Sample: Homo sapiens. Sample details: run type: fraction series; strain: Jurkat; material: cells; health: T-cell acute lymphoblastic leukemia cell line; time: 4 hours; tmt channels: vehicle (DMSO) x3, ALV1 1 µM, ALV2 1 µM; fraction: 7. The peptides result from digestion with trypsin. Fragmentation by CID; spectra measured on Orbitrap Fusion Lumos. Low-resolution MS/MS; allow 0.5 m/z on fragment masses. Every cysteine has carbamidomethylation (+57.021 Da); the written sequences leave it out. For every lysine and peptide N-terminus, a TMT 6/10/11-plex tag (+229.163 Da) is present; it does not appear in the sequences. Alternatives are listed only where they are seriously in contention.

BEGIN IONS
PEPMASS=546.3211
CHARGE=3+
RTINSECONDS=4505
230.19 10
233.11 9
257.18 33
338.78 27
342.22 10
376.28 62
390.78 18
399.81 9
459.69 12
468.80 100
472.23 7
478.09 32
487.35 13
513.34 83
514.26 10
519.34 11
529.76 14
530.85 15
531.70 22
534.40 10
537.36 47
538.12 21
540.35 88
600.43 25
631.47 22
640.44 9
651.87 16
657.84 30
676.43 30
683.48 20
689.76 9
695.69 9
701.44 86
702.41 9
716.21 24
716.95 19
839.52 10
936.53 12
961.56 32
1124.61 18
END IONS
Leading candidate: ASVLTPYYHK - 99%
Chemical formula: C72[13C]8H123N15[15N]2O19
Calculated monoisotopic mass: 1635.9390 Da
Error: +1.5 ppm
Share of listed intensity explained: 69%
Bond coverage: 7 of 9
Species: Homo sapiens
Precursor neutral mass: 1635.941 Da
Order not shown by the fragments: A1-V3
Annotated peaks: 257.18 y2++ | 338.78 y3++ | 342.22 b5-H2O++ | 376.28 y1+ | 390.78 b6-H2O++ | 399.81 b6++ | 468.80 y5++ | 472.23 b7-H2O++ | 487.35 b3+ | 513.34 y2+ | 514.26 y2+ iso1 | 519.34 y6++ | 540.35 precursor-H2O+++ | 600.43 b4+ | 631.47 b9++ | 676.43 y3+ | 701.44 b5+ | 702.41 b5+ iso1 | 839.52 y4+ | 936.53 y5+ | 961.56 b7+ | 1124.61 b8+